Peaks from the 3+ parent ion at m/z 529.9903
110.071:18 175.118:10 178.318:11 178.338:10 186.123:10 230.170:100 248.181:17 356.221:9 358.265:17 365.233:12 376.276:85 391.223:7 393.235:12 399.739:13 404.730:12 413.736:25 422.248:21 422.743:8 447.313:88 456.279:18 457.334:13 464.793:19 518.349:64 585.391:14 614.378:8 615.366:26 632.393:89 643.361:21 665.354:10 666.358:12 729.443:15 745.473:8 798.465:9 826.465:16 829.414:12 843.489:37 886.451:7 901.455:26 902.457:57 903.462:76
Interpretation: K[TMT6plex]VQSGNINAAK[TMT6plex]
Posterior probability: 0.55
Other candidates: [TMT6plex]-KVQSGNINAAK[TMT6plex], probability 0.45
Species: Homo sapiens
Neutral mass: 1586.949 Da
Labelled peaks (first sequence):
110.071 18 n/a
175.118 10 n/a
178.318 11 n/a
178.338 10 n/a
186.123 10 n/a
230.170 100 tag ion
248.181 17 n/a
356.221 9 b5-H2O^2+
358.265 17 y1-H2O
365.233 12 n/a
376.276 85 y1
391.223 7 n/a
393.235 12 n/a
399.739 13 n/a
404.730 12 n/a
413.736 25 b6-NH3^2+
422.248 21 b6^2+
422.743 8 n/a
447.313 88 y2
456.279 18 n/a
457.334 13 b2
464.793 19 n/a
518.349 64 y3
585.391 14 b3
614.378 8 y4-H2O
615.366 26 y4-NH3
632.393 89 y4
643.361 21 n/a
665.354 10 n/a
666.358 12 n/a
729.443 15 b5
745.473 8 y5
798.465 9 n/a
826.465 16 b6-NH3
829.414 12 n/a
843.489 37 b6
886.451 7 n/a
901.455 26 n/a
902.457 57 n/a
903.462 76 n/a

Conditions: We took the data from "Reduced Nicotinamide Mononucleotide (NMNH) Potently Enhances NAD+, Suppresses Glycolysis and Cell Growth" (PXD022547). The sample was taken from Homo sapiens. The digest was prepared with trypsin. Mass spectrometer Orbitrap Fusion Lumos, fragmentation HCD.